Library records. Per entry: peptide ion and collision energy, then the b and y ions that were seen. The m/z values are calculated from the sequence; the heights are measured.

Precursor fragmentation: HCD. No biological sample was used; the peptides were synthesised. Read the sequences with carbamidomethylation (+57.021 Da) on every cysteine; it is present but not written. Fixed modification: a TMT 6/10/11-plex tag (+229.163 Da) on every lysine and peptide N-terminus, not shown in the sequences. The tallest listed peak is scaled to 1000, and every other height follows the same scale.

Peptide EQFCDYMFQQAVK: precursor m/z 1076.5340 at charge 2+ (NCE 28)
359.213;420 = b1+,
376.276;1000 = y1+,
475.344;410 = y2+,
487.271;400 = b2+,
546.381;440 = y3+,
634.340;250 = b3+,
674.440;160 = y4+,
802.498;240 = y5+,
909.397;960 = b5+,
949.567;280 = y6+,
1072.461;180 = b6+,
1203.501;260 = b7+,
1243.671;490 = y8+,
1350.570;260 = b8+,
1478.628;230 = b9+,
1776.792;240 = b12+

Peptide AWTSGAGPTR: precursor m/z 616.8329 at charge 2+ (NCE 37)
175.119;740 = y1+,
276.167;30 = y2+,
301.207;1000 = b1+,
373.219;90 = y3+,
430.241;120 = y4+,
487.287;430 = b2+,
501.278;70 = y5+,
558.299;180 = y6+,
588.334;290 = b3+,
645.331;360 = y7+,
675.366;200 = b4+,
732.388;510 = b5+,
746.379;560 = y8+,
803.425;600 = b6+,
860.446;940 = b7+,
932.458;880 = y9+,
957.499;20 = b8+,
1058.547;240 = b9+

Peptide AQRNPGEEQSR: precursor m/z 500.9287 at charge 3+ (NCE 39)
175.119;490 = y1+,
293.187;740 = b3++,
301.207;190 = b1+,
350.209;540 = b4++,
390.210;430 = y3+,
401.688;330 = y7++,
429.266;340 = b2+,
491.767;560 = b7++,
519.252;550 = y4+,
556.288;490 = b8++,
620.318;490 = b9++,
648.295;170 = y5+,
663.834;320 = b10++,
705.316;380 = y6+,
802.369;1000 = y7+,
916.412;270 = y8+